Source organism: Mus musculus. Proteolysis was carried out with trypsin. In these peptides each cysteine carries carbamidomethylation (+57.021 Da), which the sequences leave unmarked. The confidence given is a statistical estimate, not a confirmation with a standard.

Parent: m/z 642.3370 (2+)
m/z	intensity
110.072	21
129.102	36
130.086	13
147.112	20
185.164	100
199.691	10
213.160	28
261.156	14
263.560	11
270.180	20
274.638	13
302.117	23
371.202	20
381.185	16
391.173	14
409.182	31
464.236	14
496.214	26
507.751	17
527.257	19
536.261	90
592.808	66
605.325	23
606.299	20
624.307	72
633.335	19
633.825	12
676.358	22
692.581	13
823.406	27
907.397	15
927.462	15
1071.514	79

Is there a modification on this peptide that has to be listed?
No, there is none to report.

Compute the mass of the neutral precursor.
1282.659 Da = 2 × (m/z − 1.00728).

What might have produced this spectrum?
VLGSGGHASNKEK - 99%

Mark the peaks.
- a2, 185.164
- y11^2, 536.261
- y11, 1071.514
- y12^2, 592.808
- y1-H2O, 129.102
- b2, 213.160
- y5, 605.325
- y6, 676.358
- immonium H, 110.072
- b3, 270.180
- y1, 147.112
- precursor-H2O^2, 633.335
- y11-H2O^2, 527.257
- y10^2, 507.751
- y9, 927.462
- y9^2, 464.236
- y1-NH3, 130.086
- precursor-NH3^2, 633.825